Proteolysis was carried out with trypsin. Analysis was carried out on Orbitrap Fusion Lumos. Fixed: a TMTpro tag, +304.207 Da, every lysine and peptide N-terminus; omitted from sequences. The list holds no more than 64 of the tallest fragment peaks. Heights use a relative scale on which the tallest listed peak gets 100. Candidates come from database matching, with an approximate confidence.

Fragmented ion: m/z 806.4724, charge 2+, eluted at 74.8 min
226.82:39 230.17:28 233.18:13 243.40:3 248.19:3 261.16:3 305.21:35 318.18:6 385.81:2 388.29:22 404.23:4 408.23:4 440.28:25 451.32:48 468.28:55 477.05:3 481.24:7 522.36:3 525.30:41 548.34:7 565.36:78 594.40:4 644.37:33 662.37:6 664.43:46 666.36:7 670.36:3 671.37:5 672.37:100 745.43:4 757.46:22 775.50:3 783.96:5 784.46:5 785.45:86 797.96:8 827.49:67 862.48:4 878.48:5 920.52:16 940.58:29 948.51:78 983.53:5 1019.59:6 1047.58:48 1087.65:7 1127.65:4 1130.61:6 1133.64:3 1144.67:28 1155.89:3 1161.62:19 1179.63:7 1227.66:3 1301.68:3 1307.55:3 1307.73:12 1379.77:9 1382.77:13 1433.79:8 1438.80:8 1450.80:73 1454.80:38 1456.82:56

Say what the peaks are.
internal FI = 261.16, cleaved tag = 305.21, internal GFI = 318.18, a1 = 440.28, y1 = 451.32, b1 = 468.28, internal GFIY = 481.24, b2 = 525.30, y2-17 = 548.34, y2 = 565.36, a3 = 644.37, y3 = 664.43, b3 = 672.37, a4 = 757.46, b4 = 785.45, prec-17^2 = 797.96, y4 = 827.49, a5 = 920.52, y5 = 940.58, b5 = 948.51, a6 = 1019.59, b6 = 1047.58, y6 = 1087.65, y7-17 = 1127.65, y7 = 1144.67, b7 = 1161.62

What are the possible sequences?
{"YGFIYVNK": "99%"}

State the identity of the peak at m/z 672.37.
m/z 672.37: b3, the first 3 residues (YGF), charge 1+.

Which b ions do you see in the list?
b1, b2, b3, b4, b5, b6 and b7.